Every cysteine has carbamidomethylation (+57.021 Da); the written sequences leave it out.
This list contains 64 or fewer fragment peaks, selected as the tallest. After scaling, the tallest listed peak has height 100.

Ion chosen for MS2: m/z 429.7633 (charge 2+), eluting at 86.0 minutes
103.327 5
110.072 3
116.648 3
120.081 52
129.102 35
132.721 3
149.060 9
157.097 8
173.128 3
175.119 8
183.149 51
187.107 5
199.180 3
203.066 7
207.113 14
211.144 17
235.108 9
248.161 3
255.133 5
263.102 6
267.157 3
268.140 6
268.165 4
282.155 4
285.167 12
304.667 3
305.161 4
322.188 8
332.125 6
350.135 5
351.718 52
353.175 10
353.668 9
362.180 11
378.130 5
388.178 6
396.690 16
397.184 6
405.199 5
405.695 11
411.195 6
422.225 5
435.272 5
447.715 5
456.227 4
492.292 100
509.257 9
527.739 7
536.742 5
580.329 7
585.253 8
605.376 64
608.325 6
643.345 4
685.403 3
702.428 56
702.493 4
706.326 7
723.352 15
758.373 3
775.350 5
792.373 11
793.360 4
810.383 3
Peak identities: 120.081 -> F immonium, 129.102 -> a2+, 157.097 -> b2+, 175.119 -> y1+, 183.149 -> int(PI-CO), 211.144 -> int(PI), 268.165 -> int(PIG), 305.161 -> y2-NH3+, 322.188 -> y2+, 351.718 -> y6++, 435.272 -> y3+, 492.292 -> y4+, 605.376 -> y5+, 685.403 -> y6-NH3+, 702.428 -> y6+
Putative peptide: GVPIGIFR - almost certain
Mods: none | Precursor mass error: -0.3 ppm | Protein match: Stabilin-2 (STAB2, A0A2B4S9A7) | Species: Stylophora pistillata | Precursor neutral mass: 857.512 Da | Order taken from the database: G1-V2

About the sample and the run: Sampled organism(s): Stylophora pistillata. Conditions of this sample: material: skeleton (cleaned skeletal powder); treatment: BS3 cross-linking; extract: EDTA-soluble skeletal organic matrix. The digest was prepared with trypsin. The instrument used was Q Exactive HF.